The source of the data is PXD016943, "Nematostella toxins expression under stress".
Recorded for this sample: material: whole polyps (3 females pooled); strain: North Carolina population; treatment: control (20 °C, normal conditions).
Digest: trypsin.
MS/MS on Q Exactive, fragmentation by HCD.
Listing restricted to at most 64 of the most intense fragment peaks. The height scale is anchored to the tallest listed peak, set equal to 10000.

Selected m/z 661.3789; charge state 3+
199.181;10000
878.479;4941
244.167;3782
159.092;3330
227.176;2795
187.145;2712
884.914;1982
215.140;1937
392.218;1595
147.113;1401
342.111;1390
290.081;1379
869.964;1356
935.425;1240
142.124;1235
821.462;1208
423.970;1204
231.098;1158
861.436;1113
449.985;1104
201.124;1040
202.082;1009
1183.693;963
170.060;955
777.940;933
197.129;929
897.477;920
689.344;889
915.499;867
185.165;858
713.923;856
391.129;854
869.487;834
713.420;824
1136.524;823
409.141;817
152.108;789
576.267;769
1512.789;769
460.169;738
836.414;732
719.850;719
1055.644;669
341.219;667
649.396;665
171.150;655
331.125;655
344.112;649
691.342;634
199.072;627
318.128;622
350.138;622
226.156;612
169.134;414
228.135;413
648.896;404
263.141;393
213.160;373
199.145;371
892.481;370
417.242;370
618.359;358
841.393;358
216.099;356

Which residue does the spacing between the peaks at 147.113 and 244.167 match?
Observed 97.054, residue mass 97.053, matched to proline (P).

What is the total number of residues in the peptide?
17 residues in total.

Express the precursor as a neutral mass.
Subtract 1.00728 from the m/z and multiply the result by 3: 1981.115 Da.

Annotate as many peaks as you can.
147.113 y(1), 199.181 a(2), 226.156 y(2)-H2O, 227.176 b(2), 244.167 y(2), 331.125 int(NSE), 341.219 b(3), 460.169 int(NSEE), 648.896 y(11)(2+), 713.420 y(12)(2+), 713.923 y(12)(2+) M+1, 777.940 y(13)(2+), 821.462 y(14)(2+), 878.479 y(15)(2+), 1055.644 y(9), 1183.693 y(10)

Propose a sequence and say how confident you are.
1) LINSEEIQSVIRPMKPK	99%

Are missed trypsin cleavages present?
There are none.